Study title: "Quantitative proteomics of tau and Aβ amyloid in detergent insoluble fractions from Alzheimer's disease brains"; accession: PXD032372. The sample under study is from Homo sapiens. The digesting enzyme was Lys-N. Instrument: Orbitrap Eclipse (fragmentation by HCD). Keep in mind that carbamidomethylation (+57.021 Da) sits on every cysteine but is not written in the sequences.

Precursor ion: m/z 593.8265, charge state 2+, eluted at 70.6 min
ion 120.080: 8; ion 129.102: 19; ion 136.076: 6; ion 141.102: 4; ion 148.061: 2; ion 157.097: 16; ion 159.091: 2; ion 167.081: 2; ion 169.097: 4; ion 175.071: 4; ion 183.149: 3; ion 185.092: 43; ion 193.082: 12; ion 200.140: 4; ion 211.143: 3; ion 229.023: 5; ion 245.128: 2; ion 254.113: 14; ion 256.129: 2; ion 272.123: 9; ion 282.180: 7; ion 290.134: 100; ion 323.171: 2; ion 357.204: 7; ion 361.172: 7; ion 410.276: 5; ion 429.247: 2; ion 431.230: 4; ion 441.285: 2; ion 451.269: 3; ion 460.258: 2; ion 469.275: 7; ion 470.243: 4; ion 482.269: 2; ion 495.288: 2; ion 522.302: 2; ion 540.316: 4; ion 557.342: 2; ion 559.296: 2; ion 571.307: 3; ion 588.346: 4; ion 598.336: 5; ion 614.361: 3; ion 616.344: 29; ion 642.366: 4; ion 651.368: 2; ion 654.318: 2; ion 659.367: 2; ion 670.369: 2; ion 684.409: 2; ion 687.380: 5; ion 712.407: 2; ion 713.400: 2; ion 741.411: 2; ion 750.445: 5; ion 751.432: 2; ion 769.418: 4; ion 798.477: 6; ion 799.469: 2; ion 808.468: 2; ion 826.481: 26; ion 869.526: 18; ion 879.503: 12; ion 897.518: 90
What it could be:
  KGPSVFPLAPSS - 99%
Theoretical neutral mass: 1185.6394 Da | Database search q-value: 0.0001 | Order not shown by the fragments: K1-V5
Marked peaks:
- y2, 193.082
- y3, 290.134
- y4, 361.172
- y6, 571.307
- b5, 469.275
- b6, 616.344
- b7, 713.400
- b7++, 357.204
- b8, 826.481
- b9, 897.518
- y2-H2O, 175.071
- y3-H2O, 272.123
- b2-NH3, 169.097
- b5-H2O, 451.269
- b6-H2O, 598.336
- b8-H2O, 808.468
- b9-H2O, 879.503
- a5, 441.285
- a6, 588.346
- a9, 869.526
- int(PS-CO), 157.097
- int(PS-H2O), 167.081
- int(PL-CO), 183.149
- int(PS), 185.092
- int(PL), 211.143
- int(FP), 245.128
- int(APS), 256.129
- int(PLA), 282.180
- int(FPLA), 429.247
- int(PSVF), 431.230
- Imm-F, 120.080